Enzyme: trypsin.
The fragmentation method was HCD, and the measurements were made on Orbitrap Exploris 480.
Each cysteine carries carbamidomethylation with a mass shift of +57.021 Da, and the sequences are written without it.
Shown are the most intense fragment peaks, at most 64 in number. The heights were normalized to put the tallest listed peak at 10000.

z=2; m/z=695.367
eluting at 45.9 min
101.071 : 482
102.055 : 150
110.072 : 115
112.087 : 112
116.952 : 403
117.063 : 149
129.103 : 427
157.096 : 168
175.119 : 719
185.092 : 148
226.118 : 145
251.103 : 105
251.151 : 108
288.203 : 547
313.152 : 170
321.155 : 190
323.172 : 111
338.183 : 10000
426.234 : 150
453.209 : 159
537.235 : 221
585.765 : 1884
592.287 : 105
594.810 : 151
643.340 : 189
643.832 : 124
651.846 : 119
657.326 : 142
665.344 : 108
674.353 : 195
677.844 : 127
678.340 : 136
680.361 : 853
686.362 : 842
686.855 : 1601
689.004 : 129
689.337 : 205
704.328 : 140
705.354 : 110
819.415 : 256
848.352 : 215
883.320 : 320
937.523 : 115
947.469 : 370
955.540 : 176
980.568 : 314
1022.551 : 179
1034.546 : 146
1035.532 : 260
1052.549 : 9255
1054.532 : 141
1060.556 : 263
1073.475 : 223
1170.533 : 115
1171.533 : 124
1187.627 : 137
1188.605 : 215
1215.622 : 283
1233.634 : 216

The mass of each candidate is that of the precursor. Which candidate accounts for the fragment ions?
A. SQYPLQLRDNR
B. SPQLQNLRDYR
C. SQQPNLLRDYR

Answer: B

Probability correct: 99%
Fragment matches: 175.119 [y1 +R], 338.183 [y2 +Y], 453.209 [y3 +D], 651.846 [y10++], 185.092 [b2 +SP], 313.152 [b3 +Q], 426.234 [b4 +L], 937.523 [b8], 1052.549 [b9 +D], 1215.622 [b10 +Y], 321.155 [y2-NH3], 592.287 [y4-NH3], 819.415 [y6-NH3], 947.469 [y7-NH3], 1060.556 [y8-NH3], 1187.627 [y9-H2O], 1188.605 [y9-NH3], 594.810 [y9-NH3++], 643.340 [y10-NH3++], 1034.546 [b9-H2O], 1035.532 [b9-NH3], 157.096 [a2], 686.362 [prec-H2O++], 686.855 [prec-NH3++], 226.118 [internal-PQ], 101.071 [Imm-Q], 112.087 [Imm-R-NH3]